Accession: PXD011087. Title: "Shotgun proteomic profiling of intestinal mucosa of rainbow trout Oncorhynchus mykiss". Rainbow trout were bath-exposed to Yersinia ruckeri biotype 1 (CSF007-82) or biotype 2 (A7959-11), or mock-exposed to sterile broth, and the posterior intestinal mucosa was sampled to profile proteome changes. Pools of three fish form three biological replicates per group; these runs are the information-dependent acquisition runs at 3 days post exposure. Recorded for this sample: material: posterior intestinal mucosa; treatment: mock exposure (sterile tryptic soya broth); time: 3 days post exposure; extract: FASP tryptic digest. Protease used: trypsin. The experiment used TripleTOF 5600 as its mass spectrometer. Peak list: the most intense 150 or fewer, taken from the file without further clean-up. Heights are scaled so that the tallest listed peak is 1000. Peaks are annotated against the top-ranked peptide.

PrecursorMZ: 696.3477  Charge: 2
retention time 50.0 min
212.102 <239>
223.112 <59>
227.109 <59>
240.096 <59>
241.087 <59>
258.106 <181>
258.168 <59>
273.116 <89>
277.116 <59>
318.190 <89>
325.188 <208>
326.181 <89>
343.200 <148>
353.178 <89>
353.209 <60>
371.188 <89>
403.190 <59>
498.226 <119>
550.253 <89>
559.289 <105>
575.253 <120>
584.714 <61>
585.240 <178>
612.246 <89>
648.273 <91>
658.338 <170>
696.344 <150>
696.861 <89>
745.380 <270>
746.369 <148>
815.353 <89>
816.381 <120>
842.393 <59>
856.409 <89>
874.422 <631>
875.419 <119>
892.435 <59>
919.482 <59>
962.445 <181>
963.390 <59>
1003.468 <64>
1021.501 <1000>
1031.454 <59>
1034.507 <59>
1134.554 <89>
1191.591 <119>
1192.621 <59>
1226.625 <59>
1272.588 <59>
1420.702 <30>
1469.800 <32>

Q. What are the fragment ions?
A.
240.096: b3-H2O
258.106: b3
277.116: int(FE)
353.178: b4-H2O
371.188: b4
403.190: y4
559.289: y5
658.338: y6
696.344: p++
745.380: y7
856.409: y8-H2O
874.422: y8
875.419: y8 13C
1003.468: y9-H2O
1021.501: y9
1134.554: y10
1191.591: y11
1226.625: b12-H2O

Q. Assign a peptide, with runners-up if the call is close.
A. EAGIFESVRPTGE, 0.99